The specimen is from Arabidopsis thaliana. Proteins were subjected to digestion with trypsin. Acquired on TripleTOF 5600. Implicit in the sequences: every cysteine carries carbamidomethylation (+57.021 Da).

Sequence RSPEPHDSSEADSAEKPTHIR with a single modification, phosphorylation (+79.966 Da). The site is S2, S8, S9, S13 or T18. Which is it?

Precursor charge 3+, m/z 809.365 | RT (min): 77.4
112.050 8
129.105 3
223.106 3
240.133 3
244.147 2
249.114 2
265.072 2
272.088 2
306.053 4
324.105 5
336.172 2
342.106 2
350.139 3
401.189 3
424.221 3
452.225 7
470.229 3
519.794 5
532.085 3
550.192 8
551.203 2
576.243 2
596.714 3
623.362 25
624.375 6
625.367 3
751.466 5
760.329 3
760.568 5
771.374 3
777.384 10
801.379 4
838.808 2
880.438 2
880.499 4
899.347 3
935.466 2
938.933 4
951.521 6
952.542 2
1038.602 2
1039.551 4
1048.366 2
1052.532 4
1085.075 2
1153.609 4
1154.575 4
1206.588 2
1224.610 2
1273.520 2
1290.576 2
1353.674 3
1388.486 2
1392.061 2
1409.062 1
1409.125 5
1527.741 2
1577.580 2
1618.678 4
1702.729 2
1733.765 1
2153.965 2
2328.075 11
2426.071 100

S2 bears the modification, and the peptide is RS[Phospho]PEPHDSSEADSAEKPTHIR. A fit to b2 at 324.105, b4 at 550.192 and y17++ at 938.933 is obtained with S2 and not with S8. For b2 at 324.105, b4 at 550.192 and y17++ at 938.933, S2 gives a match and placement on S9 gives none. S2, not S13, is consistent with b2 at 324.105, y9++ at 519.794 and b4 at 550.192.

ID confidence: 99%
Fragment annotation: y5 623.362 | y6 +K 751.466 | y7 +E 880.499 | y8 +A 951.521 | y9++ +S 519.794 | y10 +D 1153.609 | y11 +A 1224.610 | y12 +E 1353.674 | y14 +SS 1527.741 | y17++ +PHD 938.933 | b2 +RS[Phospho] 324.105 | b4 +PE 550.192 | b7 +PHD 899.347 | b12 1388.486 | b4-H3PO4 452.225 | b7-H3PO4 801.379 | b7-H3PO4++ 401.189 | b20-H3PO4 2153.965 | prec 2426.071 | int(PEPHD) 576.243